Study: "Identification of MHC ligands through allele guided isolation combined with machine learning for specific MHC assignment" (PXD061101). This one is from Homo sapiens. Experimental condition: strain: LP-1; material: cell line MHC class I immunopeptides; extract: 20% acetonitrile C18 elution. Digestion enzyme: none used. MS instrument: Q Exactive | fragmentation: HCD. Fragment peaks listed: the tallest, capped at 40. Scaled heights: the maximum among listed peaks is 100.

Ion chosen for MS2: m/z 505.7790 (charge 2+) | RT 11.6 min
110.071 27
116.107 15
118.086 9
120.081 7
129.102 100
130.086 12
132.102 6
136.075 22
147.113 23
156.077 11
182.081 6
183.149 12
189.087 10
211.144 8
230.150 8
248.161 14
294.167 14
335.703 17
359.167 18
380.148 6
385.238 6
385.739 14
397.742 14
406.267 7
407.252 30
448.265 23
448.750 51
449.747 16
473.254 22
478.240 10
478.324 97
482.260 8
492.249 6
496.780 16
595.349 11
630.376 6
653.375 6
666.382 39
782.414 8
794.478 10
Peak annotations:
mz,ion
129.102,y(1)-18
130.086,y(1)-17
136.075,immonium Y
147.113,y(1)
189.087,a(2)
230.150,y(2)-18
248.161,y(2)
397.742,y(7)^2
448.265,y(8)^2
482.260,y(4)
595.349,y(5)
666.382,y(6)
794.478,y(7)
Potential peptides:
1) DTKALYATK (prob. 99%)
Precursor error: -1.0 ppm
Intensity explained: 40%
Bonds covered: 7 of 8
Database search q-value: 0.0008
Organism: Homo sapiens
Precursor neutral mass: 1009.543 Da
Residues whose order the peaks leave open: Y6-A7